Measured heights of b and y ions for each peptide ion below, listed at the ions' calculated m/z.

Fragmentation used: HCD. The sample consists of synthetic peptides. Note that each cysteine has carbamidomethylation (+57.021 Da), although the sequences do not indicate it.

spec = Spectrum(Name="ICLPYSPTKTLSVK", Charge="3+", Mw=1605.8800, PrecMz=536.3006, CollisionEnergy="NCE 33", Mz=[147.113, 246.181, 274.122, 333.213, 387.206, 388.747, 437.274, 446.297, 480.790, 484.259, 547.345, 562.322, 610.848, 647.322, 667.390, 675.440, 730.895, 747.405, 776.488, 873.540, 960.572, 1123.636, 1220.688], abundance=[10, 3, 52, 4, 4, 1, 10, 2, 15, 1, 6, 8, 100, 1, 34, 4, 1, 12, 3, 28, 27, 13, 17], annotation=["y1", "y2", "b2", "y3", "b3", "y7^2", "y8^2", "y4", "y9^2", "b4", "y5", "y10^2", "y11^2", "b5", "y12^2", "y6", "b13^2", "y13^2", "y7", "y8", "y9", "y10", "y11"])

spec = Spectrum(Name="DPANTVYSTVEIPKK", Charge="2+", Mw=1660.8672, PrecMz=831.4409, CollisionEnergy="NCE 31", Mz=[147.113, 213.087, 275.208, 284.124, 372.261, 398.167, 485.345, 499.215, 598.283, 614.387, 689.882, 713.456, 761.346, 773.927, 814.503, 848.378, 901.535, 949.426, 1064.599, 1163.667, 1264.715, 1290.621, 1378.758, 1449.795], abundance=[10, 21, 4, 32, 100, 28, 20, 30, 29, 10, 6, 6, 11, 17, 6, 3, 28, 3, 81, 34, 29, 4, 19, 5], annotation=["y1", "b2", "y2", "b3", "y3", "b4", "y4", "b5", "b6", "y5", "y12^2", "y6", "b7", "y14^2", "y7", "b8", "y8", "b9", "y9", "y10", "y11", "b12", "y12", "y13"])

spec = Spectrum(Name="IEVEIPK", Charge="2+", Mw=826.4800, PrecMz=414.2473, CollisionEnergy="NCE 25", Mz=[147.113, 243.134, 244.166, 293.184, 342.202, 357.250, 357.705, 471.245, 486.292, 584.329, 585.361, 714.403], abundance=[2, 56, 48, 2, 4, 8, 1, 6, 11, 2, 100, 68], annotation=["y1", "b2", "y2", "y5^2", "b3", "y3", "y6^2", "b4", "y4", "b5", "y5", "y6"])

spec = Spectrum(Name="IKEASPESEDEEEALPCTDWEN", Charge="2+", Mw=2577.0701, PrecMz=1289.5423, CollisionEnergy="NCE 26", Mz=[448.183, 529.298, 664.257, 755.393, 921.341, 971.468, 1034.425, 1065.955, 1086.495, 1105.462, 1215.538, 1223.516, 1344.580, 1473.623, 1544.660, 1657.744], abundance=[3, 4, 2, 3, 100, 2, 10, 3, 4, 2, 3, 4, 3, 5, 10, 64], annotation=["y3", "b5", "y5", "b7", "y7", "b9", "y8", "b19^2", "b10", "y9", "b11", "b21^2", "b12", "b13", "b14", "b15"])

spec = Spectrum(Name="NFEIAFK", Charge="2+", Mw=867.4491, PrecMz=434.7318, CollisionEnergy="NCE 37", Mz=[147.113, 262.119, 294.181, 365.218, 391.161, 478.302, 607.345], abundance=[92, 12, 100, 61, 5, 27, 12], annotation=["y1", "b2", "y2", "y3", "b3", "y4", "y5"])

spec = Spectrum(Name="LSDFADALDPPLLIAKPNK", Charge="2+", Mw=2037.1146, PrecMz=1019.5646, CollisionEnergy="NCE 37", Mz=[147.113, 201.123, 261.156, 316.150, 358.208, 463.219, 486.303, 534.256, 545.853, 557.341, 649.283, 670.425, 720.320, 783.509, 993.646, 1090.698, 1205.725], abundance=[21, 13, 9, 33, 52, 8, 22, 6, 11, 18, 9, 13, 8, 5, 7, 100, 8], annotation=["y1", "b2", "y2", "b3", "y3", "b4", "y4", "b5", "y10^2", "y5", "b6", "y6", "b7", "y7", "y9", "y10", "y11"])

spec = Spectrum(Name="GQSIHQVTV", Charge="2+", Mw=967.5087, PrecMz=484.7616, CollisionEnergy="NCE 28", Mz=[110.071, 118.086, 186.087, 219.134, 273.119, 426.222, 583.320, 651.321, 750.389, 783.436, 851.437], abundance=[64, 52, 33, 100, 8, 13, 12, 34, 53, 38, 22], annotation=["H immonium", "y1", "b2", "y2", "b3", "b8^2", "y5", "b6", "b7", "y7", "b8"])

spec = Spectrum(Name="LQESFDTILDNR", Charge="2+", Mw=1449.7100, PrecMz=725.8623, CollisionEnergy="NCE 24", Mz=[175.119, 242.150, 289.162, 371.193, 404.189, 458.225, 497.254, 517.273, 540.770, 605.291, 605.293, 630.357, 669.320, 720.320, 731.405, 821.368, 846.432, 934.452, 993.500, 1047.536, 1080.532, 1162.563, 1209.575, 1337.633], abundance=[4, 100, 26, 28, 22, 8, 1, 34, 1, 6, 6, 15, 12, 5, 22, 4, 35, 4, 23, 2, 43, 2, 90, 1], annotation=["y1", "b2", "y2", "b3", "y3", "b4", "y8^2", "y4", "y9^2", "y10^2", "b5", "y5", "y11^2", "b6", "y6", "b7", "y7", "b8", "y8", "b9", "y9", "b10", "y10", "y11"])

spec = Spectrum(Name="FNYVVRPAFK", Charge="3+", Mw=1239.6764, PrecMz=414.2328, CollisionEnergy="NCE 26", Mz=[147.113, 262.119, 294.181, 309.690, 359.224, 365.218, 408.758, 425.182, 462.271, 474.259, 490.290, 547.311, 618.372, 717.441, 816.509, 947.510, 979.572], abundance=[20, 27, 9, 6, 37, 1, 40, 4, 14, 1, 100, 61, 12, 49, 37, 7, 1], annotation=["y1", "b2", "y2", "y5^2", "y6^2", "y3", "y7^2", "b3", "y4", "b8^2", "y8^2", "y9^2", "y5", "y6", "y7", "b8", "y8"])

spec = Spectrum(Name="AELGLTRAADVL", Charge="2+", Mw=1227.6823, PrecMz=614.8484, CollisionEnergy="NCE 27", Mz=[132.102, 201.087, 231.170, 314.171, 346.197, 371.193, 406.735, 417.234, 429.756, 442.253, 484.277, 488.271, 499.767, 514.809, 549.301, 579.330, 585.324, 644.373, 741.425, 745.420, 812.462, 858.504, 883.500, 915.526, 998.527, 1028.610, 1097.595, 1157.652], abundance=[24, 93, 23, 19, 4, 16, 2, 1, 1, 2, 9, 1, 44, 22, 13, 1, 2, 12, 10, 49, 8, 20, 23, 92, 100, 54, 30, 1], annotation=["y1", "b2", "y2", "b3", "y3", "b4", "b8^2", "y4", "y8^2", "b9^2", "b5", "y5", "b10^2", "y10^2", "b11^2", "y11^2", "b6", "y6", "b7", "y7", "b8", "y8", "b9", "y9", "b10", "y10", "b11", "y11"])

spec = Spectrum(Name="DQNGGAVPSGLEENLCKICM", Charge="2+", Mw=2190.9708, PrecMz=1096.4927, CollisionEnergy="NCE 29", Mz=[150.058, 244.093, 310.089, 358.136, 415.157, 423.173, 472.179, 543.216, 551.268, 642.284, 711.299, 727.328, 775.854, 824.383, 825.388, 826.369, 938.426, 941.952, 974.950, 996.474, 1021.967, 1067.468, 1196.511, 1366.616, 1453.648, 1550.701, 1649.770], abundance=[2, 30, 51, 15, 20, 11, 12, 79, 25, 80, 28, 14, 34, 15, 15, 4, 18, 6, 6, 7, 8, 17, 17, 11, 6, 100, 5], annotation=["y1", "b2", "y2", "b3", "b4", "y3", "b5", "b6", "y4", "b7", "y5", "y12^2", "y13^2", "y6", "y14^2", "b9", "y7", "b18^2", "y18^2", "b11", "b19^2", "y8", "y9", "y11", "y12", "y13", "y14"])

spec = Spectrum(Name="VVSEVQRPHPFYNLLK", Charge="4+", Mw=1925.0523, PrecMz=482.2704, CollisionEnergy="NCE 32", Mz=[147.113, 199.144, 260.197, 373.281, 415.219, 447.758, 448.253, 487.324, 504.621, 516.783, 547.635, 564.814, 565.309, 576.646, 609.669, 642.864, 650.387, 706.893, 720.375, 756.428, 777.397, 797.456, 798.447, 820.949, 864.465, 894.508, 895.500, 1032.558, 1128.620, 1129.611], abundance=[34, 22, 14, 3, 2, 46, 21, 3, 4, 1, 8, 1, 2, 100, 35, 4, 17, 16, 3, 31, 5, 15, 7, 20, 41, 22, 9, 1, 3, 2], annotation=["y1", "b2", "y2", "y3", "b4", "y7^2", "b8^2", "y4", "y12^3", "b9^2", "y13^3", "y9^2", "b10^2", "y14^3", "y15^3", "y10^2", "y5", "y11^2", "b12^2", "y12^2", "b13^2", "y6", "b7", "y13^2", "y14^2", "y7", "b8", "b9", "y9", "b10"])